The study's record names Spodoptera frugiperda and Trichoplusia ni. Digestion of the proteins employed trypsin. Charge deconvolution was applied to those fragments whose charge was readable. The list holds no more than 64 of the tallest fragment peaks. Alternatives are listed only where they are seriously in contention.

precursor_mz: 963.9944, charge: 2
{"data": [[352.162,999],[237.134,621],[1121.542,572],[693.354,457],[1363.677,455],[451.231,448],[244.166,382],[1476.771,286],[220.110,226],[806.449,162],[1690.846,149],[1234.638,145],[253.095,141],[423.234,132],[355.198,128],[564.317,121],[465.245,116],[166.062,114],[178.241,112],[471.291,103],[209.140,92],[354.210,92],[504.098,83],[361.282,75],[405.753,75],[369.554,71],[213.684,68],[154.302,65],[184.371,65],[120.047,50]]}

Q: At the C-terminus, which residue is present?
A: Lysine, i.e. K.

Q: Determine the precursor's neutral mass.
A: In daltons, 1925.974, from (m/z − 1.00728) × 2.

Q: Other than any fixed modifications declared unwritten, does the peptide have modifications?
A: No modification to report.

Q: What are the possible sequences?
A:
#1 VHDVIEIGYSLDDVQPK, 99%

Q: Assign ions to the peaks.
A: 244.166 = y2, 471.291 = y4, 1121.542 = y10, 1234.638 = y11, 1363.677 = y12, 1476.771 = y13, 1690.846 = y15, 237.134 = b2, 352.162 = b3, 451.231 = b4, 564.317 = b5, 693.354 = b6, 806.449 = b7, 355.198 = y3-NH3, 423.234 = b8-H2O(2+), 209.140 = a2, 253.095 = int(HD), 465.245 = int(HDVI)

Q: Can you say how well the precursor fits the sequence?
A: Using the theoretical m/z of 963.9940, one obtains an error of +0.4 ppm.

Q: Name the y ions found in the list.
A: y2, y4, y10, y11, y12, y13 and y15.